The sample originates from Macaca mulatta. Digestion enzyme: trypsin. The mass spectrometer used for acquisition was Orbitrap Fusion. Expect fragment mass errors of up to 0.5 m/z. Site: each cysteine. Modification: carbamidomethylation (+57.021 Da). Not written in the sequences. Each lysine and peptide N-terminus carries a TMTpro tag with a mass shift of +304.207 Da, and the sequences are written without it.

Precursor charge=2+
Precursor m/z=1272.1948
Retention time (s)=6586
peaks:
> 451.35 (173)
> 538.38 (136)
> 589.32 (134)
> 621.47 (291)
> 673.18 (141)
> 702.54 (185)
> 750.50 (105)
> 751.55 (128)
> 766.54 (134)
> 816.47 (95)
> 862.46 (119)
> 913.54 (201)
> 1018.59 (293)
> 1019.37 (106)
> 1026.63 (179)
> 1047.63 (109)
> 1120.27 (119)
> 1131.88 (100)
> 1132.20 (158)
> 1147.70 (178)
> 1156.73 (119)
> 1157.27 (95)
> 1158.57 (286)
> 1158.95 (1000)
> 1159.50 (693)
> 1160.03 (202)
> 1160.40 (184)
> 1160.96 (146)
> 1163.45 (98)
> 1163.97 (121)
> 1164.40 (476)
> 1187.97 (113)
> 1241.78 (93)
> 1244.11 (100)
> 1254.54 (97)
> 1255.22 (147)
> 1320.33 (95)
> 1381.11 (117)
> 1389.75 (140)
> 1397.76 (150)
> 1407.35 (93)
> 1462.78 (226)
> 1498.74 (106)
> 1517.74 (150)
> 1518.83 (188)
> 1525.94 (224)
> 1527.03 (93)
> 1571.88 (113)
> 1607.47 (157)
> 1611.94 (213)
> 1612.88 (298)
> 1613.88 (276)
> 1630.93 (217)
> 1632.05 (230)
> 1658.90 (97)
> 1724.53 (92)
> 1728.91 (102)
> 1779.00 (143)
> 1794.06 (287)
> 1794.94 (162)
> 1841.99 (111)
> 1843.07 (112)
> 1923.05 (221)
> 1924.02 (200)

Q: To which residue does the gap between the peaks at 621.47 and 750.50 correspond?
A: Subtraction gives 129.03, which matches the residue mass of glutamate (E) (129.04).

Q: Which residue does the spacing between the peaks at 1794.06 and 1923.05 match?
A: That is a gap of 128.99, so it matches glutamate (E) (residue mass 129.04).

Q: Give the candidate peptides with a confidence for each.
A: GQVLNSDELQELYEGLK
Confidence: secure
Could also be: nothing close

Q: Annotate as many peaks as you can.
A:
451.35 y1+
589.32 b3+
621.47 y3+
702.54 b4+
750.50 y4+
816.47 b5+
913.54 y5+
1018.59 b7+
1026.63 y6+
1147.70 b8+
1517.74 b11+
1525.94 y10+
1527.03 y10+ iso1
1612.88 b12-H2O+
1630.93 b12+
1632.05 b12+ iso1
1794.06 b13+
1794.94 b13+ iso1
1841.99 y13+
1843.07 y13+ iso1
1923.05 b14+
1924.02 b14+ iso1

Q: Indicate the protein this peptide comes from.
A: Pyridoxal kinase (PDXK, H9EWM2), residues 54 to 70.

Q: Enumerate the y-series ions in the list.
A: y1, y3, y4, y5, y6, y10 and y13.

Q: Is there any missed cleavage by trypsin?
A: Missed sites: 0.